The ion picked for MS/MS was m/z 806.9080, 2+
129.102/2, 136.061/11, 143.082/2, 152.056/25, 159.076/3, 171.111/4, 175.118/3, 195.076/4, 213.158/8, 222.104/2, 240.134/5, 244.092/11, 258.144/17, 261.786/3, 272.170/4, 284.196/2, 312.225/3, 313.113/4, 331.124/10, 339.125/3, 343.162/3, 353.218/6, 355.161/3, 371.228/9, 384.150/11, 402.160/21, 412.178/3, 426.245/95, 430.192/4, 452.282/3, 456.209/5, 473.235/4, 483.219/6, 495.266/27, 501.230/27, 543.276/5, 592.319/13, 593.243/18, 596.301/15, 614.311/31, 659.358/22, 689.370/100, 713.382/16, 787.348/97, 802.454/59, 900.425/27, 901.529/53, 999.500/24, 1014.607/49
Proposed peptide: AGDSAVLVLPPS[+79.9663]PGPR (confidence 99%)
Modified residues: phosphorylation on S12 | Formula: C68H114N19O24P | Error: -0.4 ppm | Bonds covered: 11 of 15 | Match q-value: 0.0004 | Organism: Homo sapiens | Order taken from the database: A1-D3, P13-G14
Ions assigned: 175.12: y1, 272.17: y2, 426.25: y4, 593.24: y5, 787.35: y7, 900.43: y8, 999.50: y9, 244.09: b3, 331.12: b4, 402.16: b5, 501.23: b6, 614.31: b7, 713.38: b8, 495.27: y5-H3PO4, 592.32: y6-H3PO4, 689.37: y7-H3PO4, 802.45: y8-H3PO4, 901.53: y9-H3PO4, 1014.61: y10-H3PO4, 313.11: b4-H2O, 384.15: b5-H2O, 483.22: b6-H2O, 596.30: b7-H2O, 473.24: a6, 159.08: SA internal, 171.11: AV internal, 213.16: VL internal, 240.13: SAV-H2O internal, 258.14: SAV internal, 284.20: AVL internal, 312.23: VLV internal, 371.23: SAVL internal

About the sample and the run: Source species: Homo sapiens. The sample: material: cancer cell line. Enzyme: trypsin. The data come from Q Exactive Plus.